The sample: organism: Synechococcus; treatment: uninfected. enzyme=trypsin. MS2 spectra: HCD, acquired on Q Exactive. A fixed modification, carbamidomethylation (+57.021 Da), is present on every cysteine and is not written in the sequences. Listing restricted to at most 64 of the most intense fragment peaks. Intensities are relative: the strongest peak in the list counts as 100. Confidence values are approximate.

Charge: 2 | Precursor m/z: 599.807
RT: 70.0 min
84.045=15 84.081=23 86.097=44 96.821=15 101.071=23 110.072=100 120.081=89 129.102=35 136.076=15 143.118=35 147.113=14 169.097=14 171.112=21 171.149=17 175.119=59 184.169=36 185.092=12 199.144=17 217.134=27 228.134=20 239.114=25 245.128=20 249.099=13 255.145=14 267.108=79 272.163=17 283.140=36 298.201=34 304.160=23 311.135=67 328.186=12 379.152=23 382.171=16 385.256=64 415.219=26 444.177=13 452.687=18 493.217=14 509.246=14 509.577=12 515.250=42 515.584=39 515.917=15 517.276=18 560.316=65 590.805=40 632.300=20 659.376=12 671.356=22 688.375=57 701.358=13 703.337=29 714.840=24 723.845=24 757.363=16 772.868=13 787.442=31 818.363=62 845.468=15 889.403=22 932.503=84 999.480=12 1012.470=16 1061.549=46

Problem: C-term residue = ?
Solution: Arginine, R.

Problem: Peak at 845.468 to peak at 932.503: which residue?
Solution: With a residue mass of 87.032, serine (S) matches the gap of 87.035.

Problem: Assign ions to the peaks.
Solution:
y1 +R	175.119
y2 +E	304.160
y5 +LLE	659.376
y7 +SV	845.468
y8 +S	932.503
y9 +E	1061.549
b2 +HE	267.108
b2-H2O	249.099
a2	239.114
prec-H2O^2	590.805
immonium E-H2O	84.045
immonium L/I	86.097
immonium H	110.072

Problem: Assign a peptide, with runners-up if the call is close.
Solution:
* HESSVLLEER | confident, 99%

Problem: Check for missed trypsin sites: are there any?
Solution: It has none.

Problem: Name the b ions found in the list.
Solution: b2.

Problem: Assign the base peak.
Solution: The peak at m/z 110.072 comes from immonium H, that is, the immonium ion of histidine.

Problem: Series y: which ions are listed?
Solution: y1, y2, y5, y7, y8 and y9.